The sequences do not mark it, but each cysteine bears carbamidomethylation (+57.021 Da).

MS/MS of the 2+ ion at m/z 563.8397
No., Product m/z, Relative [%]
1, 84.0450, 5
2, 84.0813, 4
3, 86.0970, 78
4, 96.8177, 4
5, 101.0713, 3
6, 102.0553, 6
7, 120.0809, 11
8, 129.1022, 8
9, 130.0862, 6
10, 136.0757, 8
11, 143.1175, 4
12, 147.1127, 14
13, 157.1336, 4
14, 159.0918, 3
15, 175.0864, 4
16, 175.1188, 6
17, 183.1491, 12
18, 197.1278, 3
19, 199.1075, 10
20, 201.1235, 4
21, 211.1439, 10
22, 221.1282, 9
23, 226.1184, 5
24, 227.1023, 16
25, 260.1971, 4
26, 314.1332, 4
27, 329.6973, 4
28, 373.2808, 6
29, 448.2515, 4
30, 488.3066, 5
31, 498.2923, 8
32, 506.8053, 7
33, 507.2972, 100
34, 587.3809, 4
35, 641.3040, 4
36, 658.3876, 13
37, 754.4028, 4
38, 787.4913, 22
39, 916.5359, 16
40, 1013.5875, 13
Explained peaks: y1 +K 147.1127 | y2 +L 260.1971 | y3 +L 373.2808 | y4 +D 488.3066 | y5 +V 587.3809 | y7 +SL 787.4913 | y8 +Q[+0.9840] 916.5359 | y9 +P 1013.5875 | y9++ 507.2972 | b2 +IP 211.1439 | b7 754.4028 | y1-H2O 129.1022 | y1-NH3 130.0862 | y9-H2O++ 498.2923 | a2 183.1491 | int(PQ[+0.9840]-CO) 199.1075 | int(SL) 201.1235 | int(PQ[+0.9840]) 227.1023 | int(PQ[+0.9840]S) 314.1332 | imm. K-NH3 84.0813 | imm. L/I 86.0970
Peptide: IPQ[+0.9840]SLVDLLK, near certain, 99%
Modified residues: deamidation on Q3
Elemental formula: C52H91N11O16
Bond coverage: 8 of 9
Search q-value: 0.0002
Observed mass: 1125.665 Da
Stretches of unproven order: S4-L5

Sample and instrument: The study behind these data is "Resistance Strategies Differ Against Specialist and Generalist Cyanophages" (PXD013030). Protein digestion was performed with trypsin. Instrument used: Q Exactive. Fragmentation used: HCD.